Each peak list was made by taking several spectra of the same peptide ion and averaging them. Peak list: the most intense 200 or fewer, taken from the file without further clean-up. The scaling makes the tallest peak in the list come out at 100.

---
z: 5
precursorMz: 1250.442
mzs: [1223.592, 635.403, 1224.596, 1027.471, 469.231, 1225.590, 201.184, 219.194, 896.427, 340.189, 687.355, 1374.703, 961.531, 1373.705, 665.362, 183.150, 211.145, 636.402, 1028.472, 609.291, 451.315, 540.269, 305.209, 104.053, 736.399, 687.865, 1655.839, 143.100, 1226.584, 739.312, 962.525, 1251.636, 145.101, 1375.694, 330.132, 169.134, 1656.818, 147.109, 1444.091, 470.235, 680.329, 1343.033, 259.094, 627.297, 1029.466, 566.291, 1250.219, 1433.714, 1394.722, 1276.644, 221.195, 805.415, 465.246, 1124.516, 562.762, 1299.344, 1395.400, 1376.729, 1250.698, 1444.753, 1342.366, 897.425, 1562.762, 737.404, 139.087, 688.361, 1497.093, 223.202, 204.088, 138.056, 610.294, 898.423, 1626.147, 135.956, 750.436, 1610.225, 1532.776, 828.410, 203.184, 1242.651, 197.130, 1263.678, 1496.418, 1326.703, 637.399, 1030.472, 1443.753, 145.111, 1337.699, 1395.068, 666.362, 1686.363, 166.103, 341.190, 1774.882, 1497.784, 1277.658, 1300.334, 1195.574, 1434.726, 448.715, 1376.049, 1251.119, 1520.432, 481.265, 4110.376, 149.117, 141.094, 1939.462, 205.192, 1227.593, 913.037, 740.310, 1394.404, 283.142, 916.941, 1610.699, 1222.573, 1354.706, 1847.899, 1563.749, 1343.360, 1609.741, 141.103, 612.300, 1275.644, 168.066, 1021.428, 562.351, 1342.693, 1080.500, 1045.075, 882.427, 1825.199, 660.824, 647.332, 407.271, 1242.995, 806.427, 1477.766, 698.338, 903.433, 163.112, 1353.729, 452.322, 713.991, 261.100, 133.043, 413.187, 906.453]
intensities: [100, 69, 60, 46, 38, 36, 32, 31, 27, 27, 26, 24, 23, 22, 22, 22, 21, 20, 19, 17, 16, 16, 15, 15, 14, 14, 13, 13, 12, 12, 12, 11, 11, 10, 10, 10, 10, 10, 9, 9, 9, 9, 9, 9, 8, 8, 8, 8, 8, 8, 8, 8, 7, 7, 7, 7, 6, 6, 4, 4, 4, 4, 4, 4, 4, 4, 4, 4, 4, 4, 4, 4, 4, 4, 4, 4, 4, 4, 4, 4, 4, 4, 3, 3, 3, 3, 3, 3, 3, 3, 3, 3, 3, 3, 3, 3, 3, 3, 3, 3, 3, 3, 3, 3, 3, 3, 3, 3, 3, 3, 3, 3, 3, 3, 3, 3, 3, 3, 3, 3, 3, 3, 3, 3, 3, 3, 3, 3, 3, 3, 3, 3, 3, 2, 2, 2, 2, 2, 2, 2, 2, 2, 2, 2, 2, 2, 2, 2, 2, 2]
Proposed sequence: [iTRAQ8plex]-C[Carbamidomethyl]TVAC[Carbamidomethyl]MPVPIEEASAFGVMAVDENDK[iTRAQ8plex]IIEFVEK[iTRAQ8plex]PANPPSMPNDPSK[iTRAQ8plex] (confidence 0.90)
Modifications: an iTRAQ 8-plex tag on the N-terminus, carbamidomethylation on C1, carbamidomethylation on C5, an iTRAQ 8-plex tag on K26, an iTRAQ 8-plex tag on K33 and an iTRAQ 8-plex tag on K46; Protein: Glucose-1-phosphate adenylyltransferase (glgC, P0A6V1); Organism: Escherichia coli; Order not shown by the fragments: P9-I10, E12-F16, G17-V18, M19-K33, P34-N36, P38-M40, P41-N42, P44-S45
Ion assignments: [(104.053, "M immonium"), (133.043, "C(cam) immonium"), (169.134, "internal PV-CO"), (183.150, "internal PI-CO"), (197.130, "internal PV"), (211.145, "internal PI"), (259.094, "internal EE"), (283.142, "internal PAN"), (305.209, "intact tag"), (330.132, "internal EEA"), (340.189, "internal PIE"), (341.190, "internal PIE 13C"), (407.271, "internal PVPI"), (413.187, "internal PPSM"), (451.315, "y(1)+"), (452.322, "y(1)+ 13C"), (465.246, "b(1)+"), (469.231, "internal PIEE"), (470.235, "internal PIEE 13C"), (481.265, "y(6)++"), (540.269, "internal PIEEA"), (562.351, "internal EK[iTRAQ8plex]"), (566.291, "b(2)+"), (627.297, "internal PIEEAS"), (635.403, "y(3)+"), (636.402, "y(3)+ 13C"), (637.399, "y(3)+ 13C2"), (665.362, "b(3)+"), (666.362, "b(3)+ 13C"), (687.355, "y(10)++"), (687.865, "y(10)++ 13C"), (688.361, "y(10)++ 13C2"), (736.399, "b(4)+"), (737.404, "b(4)+ 13C"), (750.436, "y(4)+"), (828.410, "y(13)++"), (896.427, "b(5)+"), (897.425, "b(5)+ 13C"), (898.423, "b(5)+ 13C2"), (961.531, "y(6)+"), (962.525, "y(6)+ 13C"), (1027.471, "b(6)+"), (1028.472, "b(6)+ 13C"), (1029.466, "b(6)+ 13C2"), (1030.472, "b(6)+ 13C3"), (1124.516, "b(7)+"), (1223.592, "b(8)+"), (1224.596, "b(8)+ 13C"), (1225.590, "b(8)+ 13C2"), (1226.584, "b(8)+ 13C3"), (1276.644, "y(9)+"), (1277.658, "y(9)+ 13C"), (1342.366, "y(28)+++"), (1342.693, "y(28)+++ 13C"), (1343.033, "y(28)+++ 13C2"), (1343.360, "y(28)+++ 13C3"), (1373.705, "y(10)+"), (1374.703, "y(10)+ 13C"), (1375.694, "y(10)+ 13C2"), (1394.404, "y(30)+++"), (1394.722, "y(30)+++ 13C"), (1395.068, "y(30)+++ 13C2"), (1395.400, "y(30)+++ 13C3"), (1433.714, "b(10)+"), (1434.726, "b(10)+ 13C"), (1562.762, "b(11)+"), (1563.749, "b(11)+ 13C"), (1655.839, "y(13)+"), (1656.818, "y(13)+ 13C")]

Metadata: The biological source of the sample is Escherichia coli. For these spectra the fragmentation method was HCD.